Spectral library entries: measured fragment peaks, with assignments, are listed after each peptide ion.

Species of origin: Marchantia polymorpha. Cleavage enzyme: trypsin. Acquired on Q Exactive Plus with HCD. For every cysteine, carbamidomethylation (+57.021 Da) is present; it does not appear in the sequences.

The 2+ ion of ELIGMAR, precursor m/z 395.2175
[
102.055 (2.8) a1
104.053 (1.8) Imm-M
113.071 (1.0)
114.066 (1.1)
120.081 (1.1)
129.066 (2.1)
129.102 (2.4)
136.075 (2.9)
141.065 (1.8)
143.117 (1.7) int(IG-CO)
147.112 (2.0)
152.070 (4.4)
158.092 (2.7) y1-NH3
170.117 (1.4)
171.113 (2.9) int(IG)
175.118 (12.8) y1
189.069 (2.0) int(GM)
197.128 (17.2)
199.180 (2.2)
215.139 (40.7) a2
225.122 (6.3) b2-H2O
229.129 (7.1) y2-NH3
243.133 (11.9) b2
246.155 (10.4) y2
260.106 (1.6) int(GMA)
265.153 (1.5)
267.157 (1.2)
274.154 (4.4) y5²⁺
294.182 (1.1)
310.212 (2.4)
338.206 (3.6) b3-H2O
360.167 (1.5) y3-NH3
377.196 (8.1) y3
399.181 (1.7)
417.191 (3.6) y4-NH3
434.217 (100.0) y4
495.264 (1.3)
530.274 (2.6) y5-NH3
547.301 (50.7) y5
609.349 (1.2)
660.379 (2.2) y6
]
Assignment confidence: firm, 99%

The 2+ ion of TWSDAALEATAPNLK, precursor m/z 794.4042
[
101.071 (4.2)
106.282 (2.6)
120.081 (7.2)
129.066 (22.1)
129.102 (4.9) y1-H2O
130.065 (14.3)
130.086 (3.3) y1-NH3
132.081 (18.1)
136.075 (9.1)
144.520 (3.0)
147.112 (7.9) y1
159.076 (3.8)
159.091 (16.7) Imm-W
173.091 (2.3) int(AT)
175.118 (7.6)
185.128 (3.4) int(AL)
187.086 (24.3)
199.107 (3.1)
201.086 (3.4) int(EA)
207.112 (2.8)
210.025 (2.4)
212.102 (9.8) int(PN)
227.102 (2.4)
228.133 (2.9) int(NL)
235.108 (2.3)
243.111 (3.0)
246.107 (3.4)
258.107 (9.0) int(DAA)
260.138 (94.8) a2
260.195 (6.4) y2
270.122 (4.8) b2-H2O
274.102 (4.5) int(SDA)
288.133 (67.7) b2
299.170 (2.4)
314.147 (2.8)
325.185 (11.3) int(PNL)
327.129 (3.3)
345.140 (8.5) int(SDAA)
345.210 (4.6)
357.139 (5.7)
374.237 (2.8) y3
375.163 (7.6) b3
389.143 (5.5) int(WSD)
396.223 (2.3) int(APNL)
428.177 (5.4)
446.184 (4.2)
453.281 (3.2) y4-H2O
454.269 (8.1) y4-NH3
458.222 (3.8)
471.291 (100.0) y4
472.183 (4.7) b4-H2O
490.193 (8.3) b4
516.213 (2.8)
525.207 (2.9)
533.233 (4.5) a5
541.258 (2.9)
542.327 (26.7) y5
543.217 (12.3) b5-H2O
561.228 (5.1) b5
569.239 (3.5)
586.257 (2.7)
587.258 (4.6)
596.245 (4.5)
604.269 (2.5) a6
612.801 (2.7)
613.302 (3.3)
614.254 (19.2) b6-H2O
630.280 (2.9)
630.778 (2.9)
632.260 (6.2) b6
643.375 (24.2) y6
658.299 (2.7)
709.348 (3.1)
714.413 (40.5) y7
727.342 (6.6) b7-H2O
741.336 (3.9)
745.345 (4.5) b7
762.381 (8.6)
785.382 (3.2)
812.370 (3.0)
825.441 (5.9) y8-H2O
843.453 (53.5) y8
856.393 (4.6)
890.422 (2.5)
956.538 (50.7) y9
964.433 (7.3)
989.485 (2.7)
1019.951 (3.8)
1027.575 (37.2) y10
1028.594 (12.8)
1028.952 (3.5)
1077.993 (2.7)
1080.507 (2.8)
1098.612 (14.4) y11
1213.636 (14.9) y12
1224.586 (3.2)
1254.513 (2.4)
1282.666 (5.3) y13-H2O
1283.641 (3.1) y13-NH3
1300.669 (61.3) y13
]
Assignment confidence: firm, 99%

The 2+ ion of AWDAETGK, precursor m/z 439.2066
[
100.076 (6.1)
101.072 (14.2)
102.055 (7.7) Imm-E
104.053 (59.3)
115.087 (100.0)
126.055 (12.9)
126.079 (5.9)
127.087 (16.9)
128.071 (6.2)
129.066 (6.7)
129.103 (59.3) y1-H2O
130.065 (10.6)
130.087 (28.8) y1-NH3
132.081 (34.1)
136.076 (14.3)
138.091 (7.1)
141.065 (6.2)
141.102 (28.9)
143.082 (52.8)
147.113 (50.5) y1
159.077 (8.1)
159.092 (14.1) Imm-W
159.113 (44.2)
165.102 (10.7)
167.081 (7.1)
169.097 (23.7)
170.061 (9.5)
175.090 (16.1)
175.119 (18.6)
183.113 (9.9)
183.149 (44.8)
185.092 (14.6)
186.124 (13.2) y2-H2O
187.072 (9.3)
187.087 (62.7)
187.107 (10.7) y2-NH3
187.145 (8.1)
201.123 (33.1)
204.134 (32.9) y2
211.144 (38.3)
213.086 (20.0)
215.139 (14.2)
229.100 (5.7)
230.129 (52.6) a2
230.151 (6.2)
232.142 (9.4)
243.111 (20.5)
246.092 (6.7)
248.161 (48.9)
258.124 (26.1) b2
285.162 (18.0)
288.203 (10.4)
302.113 (5.9)
302.184 (6.3)
305.182 (33.5) y3
316.114 (8.0) int(DAE)
343.207 (9.6)
345.676 (11.3)
346.684 (15.0)
356.193 (10.7)
360.201 (6.2)
361.244 (16.8)
367.697 (9.2)
374.147 (23.2)
378.687 (11.4)
382.184 (8.7)
383.195 (11.2)
387.201 (6.1)
395.173 (18.1) y7-NH3²⁺
400.183 (7.9)
403.196 (32.3)
416.213 (6.9) y4-H2O
427.217 (7.4)
430.241 (15.5)
434.224 (9.5) y4
472.275 (12.0)
487.235 (9.8)
489.304 (9.2)
498.254 (9.3)
505.260 (27.0) y5
577.299 (15.4)
579.315 (11.6)
586.323 (12.3)
593.302 (42.2)
595.310 (29.9)
602.279 (6.2) y6-H2O
603.349 (61.1)
620.289 (91.9) y6
634.336 (7.7)
647.376 (7.7)
648.380 (10.4)
668.322 (9.1)
678.340 (6.8)
690.330 (16.3)
692.354 (7.0)
708.334 (36.5)
717.366 (6.7)
734.388 (69.8)
805.422 (20.6)
806.402 (11.3)
]
Assignment confidence: firm, 99%

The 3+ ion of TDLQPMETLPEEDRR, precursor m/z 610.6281
[
101.071 (10.5) Imm-Q
102.055 (4.6) Imm-E
110.071 (4.4)
120.081 (10.0)
129.066 (4.5)
129.102 (12.7)
130.065 (4.7)
130.086 (4.9)
131.118 (3.1)
136.076 (12.5)
140.973 (2.3)
141.101 (2.3)
143.117 (5.1)
147.112 (6.3)
157.132 (3.0)
163.083 (2.0)
166.061 (7.5)
167.055 (4.1)
171.076 (3.0)
173.128 (2.9)
175.119 (13.8) y1
185.127 (4.1)
185.165 (2.2)
186.123 (2.2)
187.144 (4.2)
188.934 (2.2)
189.086 (6.8) a2
197.128 (3.0)
201.106 (2.4)
201.124 (5.3)
210.933 (2.1)
210.994 (2.5)
215.138 (4.5)
216.405 (2.3)
217.081 (15.7) b2
221.084 (3.0)
229.098 (2.6)
229.119 (2.6)
230.128 (2.5)
239.095 (14.5)
242.149 (9.7)
246.154 (2.1)
261.155 (2.2)
262.151 (5.5)
266.147 (2.7)
266.659 (2.3)
266.967 (2.2)
267.085 (2.2)
284.159 (6.6)
285.009 (4.1)
299.062 (10.1)
302.169 (3.9) a3
329.180 (2.2)
330.165 (8.9) b3
331.220 (12.6) y2
347.190 (4.7)
348.090 (2.1)
353.179 (2.3)
355.069 (63.7)
371.099 (2.5)
373.079 (4.1)
380.154 (3.4)
415.034 (3.7)
418.992 (3.0)
458.220 (4.3) b4
459.191 (2.3) int(PMET)
473.751 (3.2)
481.755 (9.5)
493.237 (2.7)
494.906 (4.5)
508.261 (4.9) y8²⁺
534.277 (4.0)
543.286 (5.2)
544.279 (3.4)
564.273 (3.6) y9-NH3²⁺
568.257 (2.2)
572.274 (2.9) int(PMETL)
579.270 (8.1)
601.309 (5.7)
601.819 (4.1)
638.295 (5.7) y10²⁺
677.825 (5.9) y11-H2O²⁺
682.085 (2.9)
686.828 (100.0) y11²⁺
693.863 (3.1)
742.346 (14.3) y12-NH3²⁺
750.850 (3.2) y12²⁺
751.357 (3.7) y12²⁺ isotope
783.372 (2.4) y6-H2O
784.347 (3.3) y6-NH3
801.380 (5.0) y6
805.360 (7.1)
807.399 (12.6) y13²⁺
820.476 (3.7)
946.512 (3.4)
947.480 (2.4)
962.508 (2.8)
1030.383 (2.9)
1042.430 (3.4)
1144.552 (3.1) y9
]
Assignment confidence: firm, 99%

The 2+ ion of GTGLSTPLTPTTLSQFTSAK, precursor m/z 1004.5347
[
129.099 (1.9)
131.178 (6.6)
131.289 (3.0)
143.114 (3.7)
147.109 (3.0)
159.072 (3.0)
165.754 (7.0)
165.866 (4.9)
171.108 (2.6)
175.114 (2.2)
183.145 (5.6)
198.083 (11.9)
201.119 (1.9)
211.139 (8.5)
216.093 (8.2)
218.145 (2.7)
230.108 (4.0)
258.139 (3.1)
268.160 (2.6)
283.175 (4.5)
284.155 (3.7)
285.113 (3.0)
294.180 (3.7) int(TPL-H2O)
301.186 (23.8) a4
303.124 (1.9)
305.181 (4.7) y3
311.166 (2.1) b4-H2O
312.190 (15.2) int(TPL)
313.188 (2.2)
329.180 (12.8) b4
341.176 (4.0)
351.129 (12.2)
368.155 (11.4)
369.138 (14.1)
370.207 (3.6)
386.166 (13.7)
388.219 (4.3) y4-H2O
395.221 (1.9)
398.202 (4.6) b5-H2O
404.178 (2.8)
406.227 (5.0) y4
412.213 (1.9)
413.238 (4.7) int(TPLT)
416.214 (4.3) b5
430.224 (1.8)
436.212 (2.0)
437.210 (2.4)
453.244 (5.4)
454.227 (8.1)
455.225 (6.5)
463.228 (3.7)
471.255 (6.5)
472.240 (2.8)
481.239 (25.8)
489.265 (12.7) a6
499.249 (27.3) b6-H2O
517.260 (11.5) b6
553.296 (6.2) y5
578.288 (2.0)
590.813 (4.4) y11²⁺
596.303 (2.6) b7-H2O
632.330 (2.4) y12-H2O²⁺
640.365 (2.3)
641.337 (3.7) y12²⁺
679.344 (3.5)
681.350 (4.3) y6
691.379 (3.0)
709.386 (3.9) b8-H2O
727.402 (2.8) b8
737.397 (7.0) y14-H2O²⁺
746.404 (20.6) y14²⁺
759.348 (3.0)
768.385 (12.4) y7
775.400 (2.5)
788.422 (2.3) y15-NH3²⁺
792.422 (8.2)
796.929 (6.6) y15²⁺
810.433 (9.0) b9-H2O
822.433 (2.8)
828.445 (5.8) b9
876.440 (2.0)
881.467 (5.2) y8
977.505 (2.2)
982.520 (4.6) y9
986.492 (2.2)
987.022 (3.0)
995.524 (1.9) parent-H2O²⁺
1083.559 (3.0) y10
1086.576 (1.9)
1162.606 (3.7) y11-H2O
1163.595 (2.0) y11-NH3
1180.616 (93.7) y11
1281.667 (25.5) y12
1394.739 (6.4) y13
1473.800 (5.2) y14-H2O
1474.785 (4.1) y14-NH3
1491.801 (100.0) y14
1592.849 (9.4) y15
1643.851 (2.7)
1679.876 (10.1) y16
]
Assignment confidence: firm, 99%